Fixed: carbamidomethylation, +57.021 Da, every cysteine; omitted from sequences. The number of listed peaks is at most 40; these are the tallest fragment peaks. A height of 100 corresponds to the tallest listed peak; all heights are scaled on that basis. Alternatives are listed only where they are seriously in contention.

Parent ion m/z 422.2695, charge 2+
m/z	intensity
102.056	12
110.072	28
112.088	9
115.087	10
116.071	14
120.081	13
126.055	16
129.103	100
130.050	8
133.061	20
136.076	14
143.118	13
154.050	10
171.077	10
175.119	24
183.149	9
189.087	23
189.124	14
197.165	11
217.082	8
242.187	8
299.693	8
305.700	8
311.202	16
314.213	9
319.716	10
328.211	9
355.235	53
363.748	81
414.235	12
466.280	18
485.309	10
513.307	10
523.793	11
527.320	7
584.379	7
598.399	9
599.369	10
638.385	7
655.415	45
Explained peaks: y2 (189.124), b2 (242.187), b5 (584.379), b6 (655.415), b6^2 (328.211), b6-NH3 (638.385)
Call: KIKVDAVA
Reliability: fairly confident, 90%
Calculated mass: 842.5226 Da
Precursor mass error: +2.2 ppm
Bond coverage: 3 of 7
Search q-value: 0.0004
Measured neutral mass: 842.524 Da

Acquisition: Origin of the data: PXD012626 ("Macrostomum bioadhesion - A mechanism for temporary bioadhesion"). The sample originates from Macrostomum lignano. The sample: strain: DV1; material: tail tissue; extract: deglycosylated. Peptides were produced with Lys-N as the protease. Instrument: Q Exactive; fragmentation: HCD.